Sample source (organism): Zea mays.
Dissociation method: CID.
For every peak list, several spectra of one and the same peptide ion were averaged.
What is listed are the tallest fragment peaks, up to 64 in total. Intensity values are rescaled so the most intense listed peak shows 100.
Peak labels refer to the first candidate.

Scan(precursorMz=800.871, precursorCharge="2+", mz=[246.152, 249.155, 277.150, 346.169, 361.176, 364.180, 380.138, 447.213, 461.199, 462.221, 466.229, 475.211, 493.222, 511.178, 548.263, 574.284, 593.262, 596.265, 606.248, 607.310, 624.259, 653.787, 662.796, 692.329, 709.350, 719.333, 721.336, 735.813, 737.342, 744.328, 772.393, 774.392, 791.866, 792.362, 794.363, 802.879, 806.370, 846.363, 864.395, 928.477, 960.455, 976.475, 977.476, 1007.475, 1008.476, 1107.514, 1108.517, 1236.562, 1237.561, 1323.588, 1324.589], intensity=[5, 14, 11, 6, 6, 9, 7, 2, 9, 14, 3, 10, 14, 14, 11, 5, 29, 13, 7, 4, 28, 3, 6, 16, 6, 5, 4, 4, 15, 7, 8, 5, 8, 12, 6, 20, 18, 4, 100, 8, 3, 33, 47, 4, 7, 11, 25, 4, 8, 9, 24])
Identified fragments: 246.152: y2 +AR, 361.176: y3 +D, 462.221: y4 +T, 593.262: y5 +M, 692.329: y6 +V, 864.395: y8 +GN[Deamidated], 977.476: y9 +I, 1108.517: y10 +M, 1237.561: y11 +E, 1324.589: y12 +S, 662.796: y12^2, 744.328: y13^2 +Y, 277.150: b2 +IY, 364.180: b3 +S, 493.222: b4 +E, 624.259: b5 +M, 737.342: b6 +I, 794.363: b7 +G, 1008.476: b9 +N[Deamidated]V, 846.363: y8-H2O, 960.455: y9-NH3, 653.787: y12-H2O^2, 735.813: y13-NH3^2, 346.169: b3-H2O, 475.211: b4-H2O, 606.248: b5-H2O, 719.333: b6-H2O, 249.155: a2, 596.265: a5, 709.350: a6, 791.866: precursor-H2O^2, 792.362: precursor-NH3^2, 380.138: int YSE, 461.199: int SEMI, 511.178: int YSEM
Putative peptide: IYSEMIGN[Deamidated]VMTDAR (confidence 99%)
Mods: deamidation on N8; Elemental formula: C67H109N17O24S2; Theoretical neutral mass: 1599.7273 Da; Matched intensity: 77%; Order taken from the database: A13-R14